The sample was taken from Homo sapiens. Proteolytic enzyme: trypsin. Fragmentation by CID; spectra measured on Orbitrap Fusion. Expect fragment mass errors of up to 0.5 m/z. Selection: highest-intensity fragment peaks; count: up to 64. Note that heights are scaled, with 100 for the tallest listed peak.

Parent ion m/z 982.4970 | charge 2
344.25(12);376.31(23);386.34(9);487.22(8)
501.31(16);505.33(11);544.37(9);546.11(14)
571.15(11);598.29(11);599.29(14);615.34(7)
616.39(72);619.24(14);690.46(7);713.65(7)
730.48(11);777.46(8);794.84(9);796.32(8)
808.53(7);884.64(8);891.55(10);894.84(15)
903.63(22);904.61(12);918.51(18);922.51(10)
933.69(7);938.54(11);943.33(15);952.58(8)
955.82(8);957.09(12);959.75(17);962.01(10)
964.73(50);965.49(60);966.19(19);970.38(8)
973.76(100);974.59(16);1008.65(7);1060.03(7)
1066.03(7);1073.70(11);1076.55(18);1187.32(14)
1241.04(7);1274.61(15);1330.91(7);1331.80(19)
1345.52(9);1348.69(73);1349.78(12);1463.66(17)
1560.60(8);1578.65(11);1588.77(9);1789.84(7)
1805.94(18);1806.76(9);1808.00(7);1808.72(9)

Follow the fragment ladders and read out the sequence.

The precursor sits at m/z 982.4970 with charge 2+, so the neutral mass is 1962.979 Da.

Beginning at water plus a proton (19.018), read the y ions from the C-terminus:
y1 376.31: +357.29 = K(+229.16)
y2 505.33: +129.02 = E
y3 619.24: +113.91 = N
y4 690.46: +71.22 = A
y5 777.46: +87.00 = S
y6 891.55: +114.09 = N
y8 1076.55: +185.00 = perhaps A + N, or G + Q (order unknown)
y ion 1348.69: +272.14 = a gap, left open
y ion 1463.66: +114.97 = D
y ion 1578.65: +114.99 = D
The last y ion falls 385.34 short of MH+, which corresponds to R with the terminal +229.16

b fragments, read from the N-terminus, starting with one proton (1.007):
b1 386.34: +385.33 = R with the terminal +229.16
b2 501.31: +114.97 = D
b3 616.39: +115.08 = D
b4 730.48: +114.09 = N
b ion 1274.61: +544.13 = a gap, left open
b ion 1345.52: +70.91 = A
b ion 1588.77: +243.25 = perhaps D + Q, or E + N, or G + W, or R + S (order unknown)
From the last b ion up to MH+ less water: 357.21 = K(+229.16)

Between the cleavages of b 730.48 and y 1076.55, by the precursor mass: 157.96 = perhaps A + S, or G + T (order unknown)

Together the steps give [TMT6plex]-RDDN[157.96 Da][185.00 Da]NSANEK[TMT6plex], with each open stretch written as its mass.

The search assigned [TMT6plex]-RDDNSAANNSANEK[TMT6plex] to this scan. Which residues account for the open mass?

SA accounts for the 157.96 gap (calc. 158.069).
AN accounts for the 185.00 gap (calc. 185.080).
Total: 1962.976 Da calculated, 1962.979 Da from the precursor.

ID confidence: confident, 99%
Peaks accounted for: 376.31 -> y1+, 505.33 -> y2+, 619.24 -> y3+, 690.46 -> y4+, 777.46 -> y5+, 891.55 -> y6+, 1076.55 -> y8+, 1348.69 -> y11+, 1463.66 -> y12+, 1578.65 -> y13+, 386.34 -> b1+, 501.31 -> b2+, 616.39 -> b3+, 730.48 -> b4+, 1274.61 -> b10+, 1345.52 -> b11+, 1588.77 -> b13+, 794.84 -> b13++, 487.22 -> y2-H2O+, 598.29 -> b3-H2O+, 599.29 -> b3-NH3+, 973.76 -> p-H2O++, 1349.78 -> y11+ isotope